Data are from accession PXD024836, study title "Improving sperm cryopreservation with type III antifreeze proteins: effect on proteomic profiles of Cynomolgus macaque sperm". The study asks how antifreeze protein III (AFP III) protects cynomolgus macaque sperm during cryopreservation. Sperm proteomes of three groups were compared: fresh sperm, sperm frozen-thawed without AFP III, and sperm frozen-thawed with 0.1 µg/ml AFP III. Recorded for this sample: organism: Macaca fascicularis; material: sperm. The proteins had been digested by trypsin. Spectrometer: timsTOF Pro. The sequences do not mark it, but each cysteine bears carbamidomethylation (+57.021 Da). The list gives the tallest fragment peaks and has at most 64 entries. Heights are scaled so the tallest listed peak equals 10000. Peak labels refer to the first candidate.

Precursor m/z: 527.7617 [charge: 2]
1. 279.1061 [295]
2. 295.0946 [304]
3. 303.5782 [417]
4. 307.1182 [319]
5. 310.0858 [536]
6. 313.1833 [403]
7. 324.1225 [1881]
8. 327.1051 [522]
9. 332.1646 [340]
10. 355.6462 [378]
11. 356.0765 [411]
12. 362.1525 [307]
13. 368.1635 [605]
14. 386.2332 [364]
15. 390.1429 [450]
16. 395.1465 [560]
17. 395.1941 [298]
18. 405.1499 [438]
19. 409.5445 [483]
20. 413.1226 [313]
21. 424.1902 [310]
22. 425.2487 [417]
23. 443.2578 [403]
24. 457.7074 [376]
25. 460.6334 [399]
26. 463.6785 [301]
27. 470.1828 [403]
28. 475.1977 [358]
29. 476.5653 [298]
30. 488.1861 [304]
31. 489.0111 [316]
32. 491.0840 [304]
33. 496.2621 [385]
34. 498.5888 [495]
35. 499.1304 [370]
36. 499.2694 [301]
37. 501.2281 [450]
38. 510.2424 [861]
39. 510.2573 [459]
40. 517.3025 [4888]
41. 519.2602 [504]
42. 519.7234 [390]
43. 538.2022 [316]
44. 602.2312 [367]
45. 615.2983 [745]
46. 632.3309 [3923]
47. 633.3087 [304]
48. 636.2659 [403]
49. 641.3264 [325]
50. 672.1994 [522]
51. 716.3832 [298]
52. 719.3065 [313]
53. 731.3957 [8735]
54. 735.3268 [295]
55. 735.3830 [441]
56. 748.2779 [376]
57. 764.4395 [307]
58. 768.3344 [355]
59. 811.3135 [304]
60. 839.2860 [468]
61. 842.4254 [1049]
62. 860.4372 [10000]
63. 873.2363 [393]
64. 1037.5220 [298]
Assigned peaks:
  517.30 y5+
  632.33 y6+ +D
  731.40 y7+ +V
  860.44 y8+ +E
  443.26 y4-NH3+
  615.30 y6-NH3+
  842.43 y8-H2O+
  519.26 precursor-NH3++
Peptide matches:
* GHEVDGSVVR 25%